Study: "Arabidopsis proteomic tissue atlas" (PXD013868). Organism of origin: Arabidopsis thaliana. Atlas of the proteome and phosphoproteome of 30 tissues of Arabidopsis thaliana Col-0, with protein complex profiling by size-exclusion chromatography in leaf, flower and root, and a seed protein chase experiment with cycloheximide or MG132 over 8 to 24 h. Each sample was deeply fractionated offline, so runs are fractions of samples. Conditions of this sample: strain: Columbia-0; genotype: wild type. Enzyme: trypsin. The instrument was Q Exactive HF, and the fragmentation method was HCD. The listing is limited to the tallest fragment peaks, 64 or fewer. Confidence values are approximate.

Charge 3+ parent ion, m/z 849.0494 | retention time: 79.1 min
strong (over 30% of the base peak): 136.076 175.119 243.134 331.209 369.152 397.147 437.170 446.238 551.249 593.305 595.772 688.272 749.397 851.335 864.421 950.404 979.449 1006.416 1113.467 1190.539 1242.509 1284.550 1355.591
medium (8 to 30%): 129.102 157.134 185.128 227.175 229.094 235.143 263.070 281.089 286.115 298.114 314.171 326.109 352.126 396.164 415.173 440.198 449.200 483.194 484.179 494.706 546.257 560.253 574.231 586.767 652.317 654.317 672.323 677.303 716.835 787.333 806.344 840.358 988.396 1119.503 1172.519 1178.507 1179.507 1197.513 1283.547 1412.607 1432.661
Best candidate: EADKIDSC[Carbamidomethyl]SLAIEYVYNHPM[Oxidation]SS (prob. 99%)
PTMs: carbamidomethylation on C8 and oxidation on M20
Chemical formula: C108H165N27O40S2
Precursor error: +4.5 ppm
Intensity explained: 52%
Bonds covered: 11 of 21
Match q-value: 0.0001
Stretches of unproven order: E1-D6, S7-S9, P19-S22
Annotation: Y immonium at 136.076, LA-CO internal at 157.134, LA internal at 185.128, IE internal at 243.134, AIE internal at 314.171, YNH internal at 415.173, y4 at 437.170, b9-H2O 2+ at 494.706, b10-H2O 2+ at 551.249, b10 2+ at 560.253, y5 at 574.231, b11-H2O 2+ at 586.767, b11 2+ at 595.772, b12 2+ at 652.317, b6 at 672.323, y6 at 688.272, b13 2+ at 716.835, y7-CH4SO at 787.333, y7 at 851.335, y8 at 950.404, b9-H2O at 988.396, b9 at 1006.416, y9 at 1113.467, b10 at 1119.503, b11-H2O at 1172.519, y10-CH4SO at 1178.507, b11 at 1190.539, y10 at 1242.509, y11 at 1355.591, b13 at 1432.661